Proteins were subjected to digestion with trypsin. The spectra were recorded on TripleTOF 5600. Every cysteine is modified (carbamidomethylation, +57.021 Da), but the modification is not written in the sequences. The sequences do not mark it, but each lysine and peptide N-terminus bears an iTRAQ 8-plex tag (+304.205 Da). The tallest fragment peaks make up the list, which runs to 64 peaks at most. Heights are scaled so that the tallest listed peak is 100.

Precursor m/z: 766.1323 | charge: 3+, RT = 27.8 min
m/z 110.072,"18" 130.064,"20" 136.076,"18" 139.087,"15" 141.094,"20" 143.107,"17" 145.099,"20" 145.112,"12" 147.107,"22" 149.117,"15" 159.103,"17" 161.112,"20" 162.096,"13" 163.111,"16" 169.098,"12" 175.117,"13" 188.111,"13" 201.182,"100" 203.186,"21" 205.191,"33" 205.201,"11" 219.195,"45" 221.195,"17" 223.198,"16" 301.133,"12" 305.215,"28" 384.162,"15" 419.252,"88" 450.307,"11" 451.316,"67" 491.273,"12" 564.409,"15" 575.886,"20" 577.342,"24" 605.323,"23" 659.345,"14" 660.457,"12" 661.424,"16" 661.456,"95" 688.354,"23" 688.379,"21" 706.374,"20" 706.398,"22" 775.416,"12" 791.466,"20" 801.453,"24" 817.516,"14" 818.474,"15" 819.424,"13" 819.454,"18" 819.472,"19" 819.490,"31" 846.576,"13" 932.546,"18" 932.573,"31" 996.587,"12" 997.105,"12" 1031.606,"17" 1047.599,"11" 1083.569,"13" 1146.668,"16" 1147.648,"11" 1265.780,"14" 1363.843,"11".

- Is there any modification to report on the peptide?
  No, none to report.

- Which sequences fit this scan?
  NWTLIVDGKPIK
Confidence: 90%
Other possibilities: NWTLLVDGKPIK (confidence 5%)
The sequence fits with Ile and with Leu.

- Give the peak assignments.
  451.32 y1 +K, 564.41 y2 +I, 661.46 y3 +P, 575.89 y5(2+) +GK, 1265.78 y6 +D, 419.25 b1 +N, 605.32 b2 +W, 706.37 b3 +T, 819.47 b4 +L, 932.55 b5 +I, 1031.61 b6 +V, 1146.67 b7 +D, 818.47 b9(2+) +GK, 688.38 b3-H2O, 801.45 b4-H2O, 577.34 a2, 791.47 a4

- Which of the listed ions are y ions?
  y1, y2, y3, y5 and y6.

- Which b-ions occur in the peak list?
  b1, b2, b3, b4, b5, b6, b7 and b9.